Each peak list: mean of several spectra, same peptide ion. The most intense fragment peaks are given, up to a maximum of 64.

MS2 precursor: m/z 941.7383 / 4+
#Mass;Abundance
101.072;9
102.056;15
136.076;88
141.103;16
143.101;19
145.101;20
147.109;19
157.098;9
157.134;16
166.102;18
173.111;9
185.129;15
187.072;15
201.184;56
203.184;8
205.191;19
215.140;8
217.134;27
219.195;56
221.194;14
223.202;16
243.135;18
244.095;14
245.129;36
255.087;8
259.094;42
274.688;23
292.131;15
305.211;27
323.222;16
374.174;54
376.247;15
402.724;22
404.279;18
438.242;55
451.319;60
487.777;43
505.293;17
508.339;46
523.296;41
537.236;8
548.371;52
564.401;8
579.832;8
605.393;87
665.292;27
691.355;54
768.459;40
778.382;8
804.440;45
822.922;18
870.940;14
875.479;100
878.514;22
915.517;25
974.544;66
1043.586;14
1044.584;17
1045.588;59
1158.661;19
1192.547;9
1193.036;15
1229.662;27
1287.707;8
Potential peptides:
1) [iTRAQ8plex]-AEADLAVALEENNIPFEYQLGEGAFYGPK[iTRAQ8plex], probability 99%
PTMs: an iTRAQ 8-plex tag on the N-terminus and an iTRAQ 8-plex tag on K29; Protein match: Threonine--tRNA ligase (thrS, P0A8M3); Location: 437-465; Species: Escherichia coli; Order taken from the database: A3-D4, E11-L20, G21-E22, G23-A24
Ions assigned: 875.479 -> b6, 136.076 -> imm Y, 605.393 -> y3, 974.544 -> b7, 451.319 -> y1, 1045.588 -> b8, 374.174 -> int. PFE, 691.355 -> b4, 548.371 -> y2, 804.440 -> b5, 259.094 -> int. EE, 768.459 -> y4, 245.129 -> int. PF, 217.134 -> int. PF-CO, 305.211 -> cleaved tag, 1229.662 -> y9, 665.292 -> int. PFEYQ, 915.517 -> y5, 274.688 -> y2++, 1158.661 -> b9, 243.135 -> int. LE, 505.293 -> b2, 1044.584 -> y7 isotope, 157.134 -> int. LA-CO, 102.056 -> imm E, 187.072 -> int. AD, 292.131 -> int. YQ, 376.247 -> b1, 185.129 -> int. LA, 1043.586 -> y7, 244.095 -> int. EN, 101.072 -> imm Q, 215.140 -> int. LE-CO, 778.382 -> int. PFEYQL, 537.236 -> int. PFEY, 1287.707 -> b10

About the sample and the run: The sample under study is from Escherichia coli. Fragmentation: HCD.